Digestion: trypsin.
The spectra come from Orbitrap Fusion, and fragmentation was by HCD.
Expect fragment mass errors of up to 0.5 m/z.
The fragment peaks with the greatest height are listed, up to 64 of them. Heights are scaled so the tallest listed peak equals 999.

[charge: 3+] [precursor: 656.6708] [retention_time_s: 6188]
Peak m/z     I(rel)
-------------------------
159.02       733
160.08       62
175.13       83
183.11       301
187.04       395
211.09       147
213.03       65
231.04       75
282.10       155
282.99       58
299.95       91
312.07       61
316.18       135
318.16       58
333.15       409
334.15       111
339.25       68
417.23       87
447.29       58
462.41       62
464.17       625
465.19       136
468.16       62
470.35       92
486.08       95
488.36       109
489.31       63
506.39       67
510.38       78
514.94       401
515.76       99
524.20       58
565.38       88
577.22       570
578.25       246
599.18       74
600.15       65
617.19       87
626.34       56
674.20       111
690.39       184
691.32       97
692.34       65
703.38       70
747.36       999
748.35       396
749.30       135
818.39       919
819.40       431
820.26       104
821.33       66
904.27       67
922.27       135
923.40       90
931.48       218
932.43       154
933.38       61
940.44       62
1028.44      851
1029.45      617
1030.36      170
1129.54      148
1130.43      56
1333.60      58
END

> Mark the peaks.
mz,ion
159.02,a_2
175.13,y_1
187.04,b_2
316.18,b_3
333.15,y_3
417.23,b_4
464.17,y_4
465.19,y_4 isotope
486.08,b_5-H2O
510.38,b_10-H2O++
514.94,y_10++
565.38,y_11++
577.22,y_5
578.25,y_5 isotope
617.19,b_6-H2O
674.20,b_7-H2O
690.39,y_6
691.32,y_6 isotope
747.36,y_7
748.35,y_7 isotope
818.39,y_8
819.40,y_8 isotope
922.27,b_9-H2O
923.40,b_9-H2O isotope
931.48,y_9
932.43,y_9 isotope
940.44,b_9
1028.44,y_10
1029.45,y_10 isotope
1129.54,y_11
1130.43,y_11 isotope
1333.60,y_13

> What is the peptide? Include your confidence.
SVETSMGFTPLAGLIMGTR (0.99)

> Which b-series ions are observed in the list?
b2, b3, b4 and b9.

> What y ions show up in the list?
y1, y3, y4, y5, y6, y7, y8, y9, y10, y11 and y13.

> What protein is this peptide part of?
Acetate kinase (ackA, D6GU68), residues 223 to 241.